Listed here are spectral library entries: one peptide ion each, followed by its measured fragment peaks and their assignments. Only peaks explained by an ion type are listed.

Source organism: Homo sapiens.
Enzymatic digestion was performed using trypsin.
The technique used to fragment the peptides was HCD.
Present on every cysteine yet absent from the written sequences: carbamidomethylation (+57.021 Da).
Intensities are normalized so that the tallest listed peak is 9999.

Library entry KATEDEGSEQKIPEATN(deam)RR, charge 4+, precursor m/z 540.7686
	[166.1134,1760] = y2++
	[175.1188,4143] = y1
	[200.1396,944] = b2
	[203.1023,1809] = int TE-CO
	[217.0820,914] = int SE
	[223.6268,2483] = y3++
	[227.1021,1166] = int PE
	[231.0968,1135] = int TE
	[245.0763,754] = int ED
	[298.1387,741] = int PEA
	[301.1864,612] = b3
	[309.6681,1086] = y5++
	[331.2193,2605] = y2
	[346.1228,784] = int TED
	[413.7107,1257] = y7-H2O++
	[422.7162,9999] = y7++
	[428.2343,1345] = y3-H2O
	[446.2446,654] = y3
	[470.2573,1030] = y8-H2O++
	[470.7587,1047] = y8-H2O++ isotope
	[477.2470,625] = y12+++
	[479.2583,2837] = y8++
	[514.2096,755] = int PEATN(deam)
	[543.3058,1179] = y9++
	[545.2543,923] = b5
	[598.8231,1178] = y10-NH3++
	[607.3373,1156] = y10++
	[658.8116,788] = b12++
	[715.3630,623] = y12++
	[731.3115,827] = b7
	[743.8820,1261] = y13++
	[818.3445,890] = b8
	[844.4235,1059] = y7
	[865.9164,1456] = y15++
Reliability: very high, 99%

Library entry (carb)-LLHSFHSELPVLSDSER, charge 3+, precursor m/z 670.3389
	[183.1491,840] = int LP-CO
	[197.1283,1515] = int PV
	[201.1234,1850] = int LS
	[211.1440,724] = int LP
	[389.7043,1229] = b6++
	[391.1924,1675] = y3
	[433.2177,962] = b7++
	[451.7317,2585] = y8++
	[488.7326,1981] = b8-H2O++
	[497.7397,4570] = b8++
	[554.2841,2622] = b9++
	[593.2516,2998] = y5
	[706.3353,5449] = y6
	[778.4041,1583] = b6
	[805.4036,2389] = y7
	[870.4258,832] = y15++
	[902.4572,9999] = y8
	[994.4760,1189] = b8
	[1015.5389,735] = y9
	[1079.5560,693] = a9
	[1107.5477,1898] = b9
	[1231.6230,676] = y11
Reliability: very high, 99%

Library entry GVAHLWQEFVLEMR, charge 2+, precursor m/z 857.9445
	[110.0724,3427] = Imm-H
	[120.0818,876] = Imm-F
	[129.1033,821] = a2
	[157.0978,449] = b2
	[158.0931,317] = y1-NH3
	[159.0925,320] = Imm-W
	[175.1200,1372] = y1
	[181.1097,1283] = int AH-CO
	[209.1050,1869] = int AH
	[223.1571,1067] = int HL-CO
	[243.1359,265] = int LE
	[251.1518,1881] = int HL
	[289.1351,356] = y2-NH3
	[306.1614,3647] = y2
	[322.1897,1348] = int AHL
	[337.2005,2763] = a4
	[365.1952,3027] = b4
	[435.2036,529] = y3
	[450.2852,2812] = a5
	[478.2809,2959] = b5
	[531.2585,158] = y4-NH3
	[548.2892,1150] = y4
	[636.3670,601] = a6
	[647.3565,740] = y5
	[664.3602,857] = b6
	[744.3824,635] = y11++
	[792.4153,437] = b7
	[794.4272,1903] = y6
	[921.4603,244] = b8
	[923.4700,2149] = y7
	[1033.5243,505] = y8-H2O
	[1034.5052,1034] = y8-NH3
	[1051.5312,3193] = y8
	[1068.5303,307] = b9
	[1167.5939,263] = b10
	[1220.5919,299] = y9-NH3
	[1237.6118,9999] = y9
	[1280.6818,288] = b11
	[1350.6968,4301] = y10
	[1487.7589,404] = y11
Reliability: very high, 99%

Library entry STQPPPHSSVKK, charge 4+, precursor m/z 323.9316
	[110.0721,2573] = Imm-H
	[129.1035,8686] = y1-H2O
	[130.0871,2624] = y1-NH3
	[147.1137,3244] = y1
	[161.0928,2534] = a2
	[171.0779,2729] = b2-H2O
	[189.0884,1346] = b2
	[212.1040,509] = int TQ-H2O
	[230.1149,665] = int TQ
	[235.1209,2602] = int PH
	[257.2015,666] = y2-H2O
	[275.2105,859] = y2
	[299.1374,850] = b3-H2O
	[326.1937,1412] = y9+++
	[334.2027,646] = y6-H2O++
	[343.2043,1387] = y6++
	[382.7269,1039] = y7-H2O++
	[391.7336,2761] = y7++
	[431.2547,1306] = y8-H2O++
	[440.2597,9999] = y8++
	[548.3417,3376] = y5
	[685.4034,905] = y6
	[782.4557,1009] = y7
Reliability: very high, 99%

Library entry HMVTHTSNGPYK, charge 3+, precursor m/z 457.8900
	[110.0723,9999] = Imm-H
	[129.1031,2356] = y1-H2O
	[130.0871,2785] = y1-NH3
	[136.0765,473] = Imm-Y
	[147.1137,2529] = y1
	[239.1149,797] = int TH
	[241.1125,1099] = a2
	[269.1075,4196] = b2
	[289.6484,2951] = y5++
	[303.6464,2907] = b5++
	[310.1780,517] = y2
	[338.1833,330] = int VTH
	[345.1642,456] = b6-H2O++
	[350.1646,1135] = b3-H2O
	[354.1724,1875] = b6++
	[368.1768,882] = b3
	[388.6815,494] = b7-H2O++
	[407.2303,975] = y3
	[443.2166,1334] = y8-H2O++
	[445.7020,1041] = b8-H2O++
	[451.2150,2270] = b4-H2O
	[451.8858,6391] = p-H2O+++
	[452.2202,8402] = y8++
	[454.7103,499] = b8++
	[464.2531,1549] = y4
	[469.2248,2575] = b4
	[474.2137,3308] = b9-H2O++
	[474.7127,3960] = b9-NH3++
	[483.2197,5707] = b9++
	[493.7401,1368] = y9-H2O++
	[502.7448,344] = y9++
	[522.7445,1875] = b10-H2O++
	[523.2382,861] = b10-NH3++
	[531.7477,1747] = b10++
	[552.2809,1030] = y10++
	[578.2944,1247] = y5
	[606.2855,851] = b5
	[608.7950,390] = y11-H2O++
	[609.2958,1152] = y11-NH3++
	[617.8016,1232] = y11++
	[665.3295,2746] = y6
	[766.3740,4338] = y7
	[965.4275,355] = b9
Reliability: very high, 99%

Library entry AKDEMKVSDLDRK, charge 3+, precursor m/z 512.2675
	[102.0551,412] = Imm-E
	[129.1022,9999] = y1-H2O
	[183.1127,415] = b2-NH3
	[200.1393,836] = b2
	[303.2135,829] = y2
	[315.1658,253] = b3
	[367.1947,413] = y6++
	[376.1168,267] = int DEM
	[416.7309,300] = y7++
	[480.7771,418] = y8++
	[488.5888,945] = y12+++
	[506.5953,337] = p-NH3+++
	[531.3253,1194] = y4
	[546.2966,643] = y9++
	[601.8116,333] = y10-H2O++
	[610.8179,475] = y10++
	[646.3517,864] = y5
	[659.3281,429] = y11-H2O++
	[659.8240,514] = y11-NH3++
	[668.3320,3781] = y11++
	[703.3442,557] = b6
	[715.3726,317] = y6-H2O
	[723.3782,275] = y12-H2O++
	[732.3767,287] = y12++
	[732.8806,344] = y12++ isotope
	[733.3837,3625] = y6
	[832.4526,1947] = y7
	[960.5487,394] = y8
Reliability: very high, 99%